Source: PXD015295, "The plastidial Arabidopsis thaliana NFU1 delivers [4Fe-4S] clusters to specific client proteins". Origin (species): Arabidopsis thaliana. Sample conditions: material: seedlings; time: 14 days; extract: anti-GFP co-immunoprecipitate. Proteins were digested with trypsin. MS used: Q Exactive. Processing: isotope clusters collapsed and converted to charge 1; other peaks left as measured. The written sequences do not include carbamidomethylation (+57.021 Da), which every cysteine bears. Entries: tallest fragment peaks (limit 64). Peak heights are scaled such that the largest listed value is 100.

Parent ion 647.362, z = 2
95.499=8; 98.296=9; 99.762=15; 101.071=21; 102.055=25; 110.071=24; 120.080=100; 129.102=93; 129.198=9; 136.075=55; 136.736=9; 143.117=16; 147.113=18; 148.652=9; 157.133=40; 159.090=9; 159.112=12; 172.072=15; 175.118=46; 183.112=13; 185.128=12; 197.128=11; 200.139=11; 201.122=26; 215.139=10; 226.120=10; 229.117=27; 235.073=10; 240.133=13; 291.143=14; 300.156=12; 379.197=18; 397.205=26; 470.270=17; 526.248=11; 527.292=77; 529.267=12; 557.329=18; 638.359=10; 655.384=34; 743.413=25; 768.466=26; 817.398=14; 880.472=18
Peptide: (pyro)-QVSVELKGPPTR
Confidence in the match: 0.99
Other possibilities: nothing close
Modified residues: cyclisation to pyroglutamate on the N-terminus
Calculated monoisotopic mass: 1292.7089 Da
Share of listed intensity explained: 32%
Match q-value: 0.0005
Measured neutral mass: 1292.709 Da
Order taken from the database: Q1-V4, P9-T11
Identified fragments: imm(Q) 101.071; imm(E) 102.055; y1+ 175.118; a2+ 183.112; b4-H2O+ 379.197; b4+ 397.205; y4+ 470.270; b5+ 526.248; y5+ 527.292; precursor-H2O++ 638.359; y6+ 655.384; y7+ 768.466